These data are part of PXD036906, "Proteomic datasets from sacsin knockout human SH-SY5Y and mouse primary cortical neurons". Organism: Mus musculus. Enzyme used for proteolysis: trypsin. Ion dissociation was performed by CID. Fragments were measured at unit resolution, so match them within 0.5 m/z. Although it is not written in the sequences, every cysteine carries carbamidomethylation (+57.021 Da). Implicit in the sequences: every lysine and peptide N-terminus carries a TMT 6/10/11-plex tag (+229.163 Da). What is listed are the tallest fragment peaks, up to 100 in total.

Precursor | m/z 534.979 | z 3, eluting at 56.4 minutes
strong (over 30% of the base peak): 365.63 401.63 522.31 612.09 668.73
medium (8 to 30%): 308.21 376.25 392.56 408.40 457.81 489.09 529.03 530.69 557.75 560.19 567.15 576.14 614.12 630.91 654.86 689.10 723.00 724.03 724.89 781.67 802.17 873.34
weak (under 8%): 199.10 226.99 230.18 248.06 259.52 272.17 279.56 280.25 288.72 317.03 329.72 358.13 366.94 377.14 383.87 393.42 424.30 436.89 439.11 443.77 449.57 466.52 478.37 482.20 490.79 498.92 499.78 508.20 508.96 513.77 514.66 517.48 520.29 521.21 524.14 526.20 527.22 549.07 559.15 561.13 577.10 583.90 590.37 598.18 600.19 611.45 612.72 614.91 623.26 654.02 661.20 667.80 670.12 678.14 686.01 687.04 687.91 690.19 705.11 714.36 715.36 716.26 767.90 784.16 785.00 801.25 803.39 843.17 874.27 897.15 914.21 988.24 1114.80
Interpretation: NRDDALEAIK [0.99]
Elemental formula: C63[13C]8H121N17[15N]2O22; Monoisotopic mass: 1601.9143 Da; Matched intensity: 45%; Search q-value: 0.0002; Protein: Synergin gamma (Synrg, Q5SV85); Taxon: Mus musculus; Order not fixed by the main ion series: N1-D3
Marked peaks:
y1: 376.25
y2: 489.09
y3: 560.19
y4: 689.10
y5: 802.17
y5++: 401.63
y6: 873.34
b3++: 308.21
b4++: 365.63
b5: 801.25
b6: 914.21
b6++: 457.81
b7++: 522.31
b8++: 557.75
b9++: 614.12
b2-H2O: 482.20
precursor-H2O+++: 529.03
y1 13C: 377.14
y3 13C: 561.13
y4 13C: 690.19
y6 13C: 874.27